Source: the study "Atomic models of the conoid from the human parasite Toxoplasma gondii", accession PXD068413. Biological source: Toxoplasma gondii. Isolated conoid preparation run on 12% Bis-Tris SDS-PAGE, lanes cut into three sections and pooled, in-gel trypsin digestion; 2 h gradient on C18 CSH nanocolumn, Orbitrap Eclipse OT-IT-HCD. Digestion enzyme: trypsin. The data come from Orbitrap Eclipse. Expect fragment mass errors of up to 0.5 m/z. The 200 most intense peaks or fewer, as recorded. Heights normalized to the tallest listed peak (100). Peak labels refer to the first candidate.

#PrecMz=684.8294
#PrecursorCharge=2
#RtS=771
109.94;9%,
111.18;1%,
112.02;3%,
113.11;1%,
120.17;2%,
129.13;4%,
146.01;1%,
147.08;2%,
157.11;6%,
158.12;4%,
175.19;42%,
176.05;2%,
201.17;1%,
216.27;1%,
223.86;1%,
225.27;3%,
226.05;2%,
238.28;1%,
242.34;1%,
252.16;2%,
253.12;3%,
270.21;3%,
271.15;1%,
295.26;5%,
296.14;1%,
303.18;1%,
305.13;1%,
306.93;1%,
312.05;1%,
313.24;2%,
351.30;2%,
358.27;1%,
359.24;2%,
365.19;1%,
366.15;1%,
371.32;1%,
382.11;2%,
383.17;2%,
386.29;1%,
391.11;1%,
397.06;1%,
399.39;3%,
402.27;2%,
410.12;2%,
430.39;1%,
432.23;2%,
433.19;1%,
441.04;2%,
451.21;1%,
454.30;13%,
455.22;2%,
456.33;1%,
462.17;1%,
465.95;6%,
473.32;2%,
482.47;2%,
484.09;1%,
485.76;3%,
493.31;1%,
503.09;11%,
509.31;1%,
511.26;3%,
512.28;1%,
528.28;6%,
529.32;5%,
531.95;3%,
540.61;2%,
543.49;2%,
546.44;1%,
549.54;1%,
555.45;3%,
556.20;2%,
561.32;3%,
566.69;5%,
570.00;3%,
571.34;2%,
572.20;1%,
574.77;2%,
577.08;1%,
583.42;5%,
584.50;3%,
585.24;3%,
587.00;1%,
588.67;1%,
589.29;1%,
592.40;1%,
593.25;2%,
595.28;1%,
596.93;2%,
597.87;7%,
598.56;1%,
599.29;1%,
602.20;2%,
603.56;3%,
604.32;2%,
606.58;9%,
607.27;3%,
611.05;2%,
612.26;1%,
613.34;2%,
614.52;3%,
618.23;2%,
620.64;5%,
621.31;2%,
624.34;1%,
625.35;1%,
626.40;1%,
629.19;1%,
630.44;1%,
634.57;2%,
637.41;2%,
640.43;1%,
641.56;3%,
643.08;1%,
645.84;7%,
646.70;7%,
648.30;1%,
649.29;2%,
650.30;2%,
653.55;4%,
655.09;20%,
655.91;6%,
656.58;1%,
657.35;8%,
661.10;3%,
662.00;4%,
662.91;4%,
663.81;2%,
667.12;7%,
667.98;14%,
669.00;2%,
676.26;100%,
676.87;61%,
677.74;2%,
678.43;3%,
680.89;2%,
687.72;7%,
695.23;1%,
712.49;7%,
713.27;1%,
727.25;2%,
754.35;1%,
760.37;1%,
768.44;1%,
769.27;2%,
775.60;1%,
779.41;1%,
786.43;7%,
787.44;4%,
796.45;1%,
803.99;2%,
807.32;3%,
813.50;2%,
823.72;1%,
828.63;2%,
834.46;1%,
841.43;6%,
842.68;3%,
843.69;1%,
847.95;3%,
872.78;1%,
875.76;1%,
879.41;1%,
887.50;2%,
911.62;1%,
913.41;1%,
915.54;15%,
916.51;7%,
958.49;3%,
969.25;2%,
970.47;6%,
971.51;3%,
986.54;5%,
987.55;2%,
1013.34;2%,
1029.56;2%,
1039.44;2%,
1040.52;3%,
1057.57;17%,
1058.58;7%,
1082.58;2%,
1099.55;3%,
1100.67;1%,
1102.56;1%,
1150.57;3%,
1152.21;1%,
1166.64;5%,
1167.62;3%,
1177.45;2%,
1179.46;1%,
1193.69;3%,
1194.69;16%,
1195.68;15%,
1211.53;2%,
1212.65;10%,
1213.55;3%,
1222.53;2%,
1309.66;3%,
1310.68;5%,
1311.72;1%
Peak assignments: y1 = 175.19; y4 = 454.30; y5 = 583.42; y6 = 712.49; y7 = 841.43; y8 = 970.47; y9 = 1099.55; y10 = 1212.65; b2 = 270.21; b3 = 399.39; b4 = 528.28; b5 = 657.35; b6 = 786.43; b7 = 915.54; b8 = 986.54; b9 = 1057.57; b10 = 1194.69; y2-NH3 = 295.26; b2-H2O = 252.16; b4-NH3 = 511.26; b9-NH3 = 1040.52; a1 = 129.13; a7 = 887.50; a8 = 958.49; a9 = 1029.56; a10 = 1166.64; p-H2O^2 = 676.26; y4+i = 455.22; b4-NH3+i = 512.28; b6+i = 787.44; b7+i = 916.51; y8+i = 971.51; b8+i = 987.55; b9+i = 1058.58; y9+i = 1100.67; y10+i = 1213.55
ID: RLEEEEEAAHR (very high, 99%)
Chemical formula: C55H89N19O22
Calculated monoisotopic mass: 1367.6430 Da
Precursor mass error: +0.9 ppm
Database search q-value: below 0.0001
Species: Toxoplasma gondii
Order taken from the database: none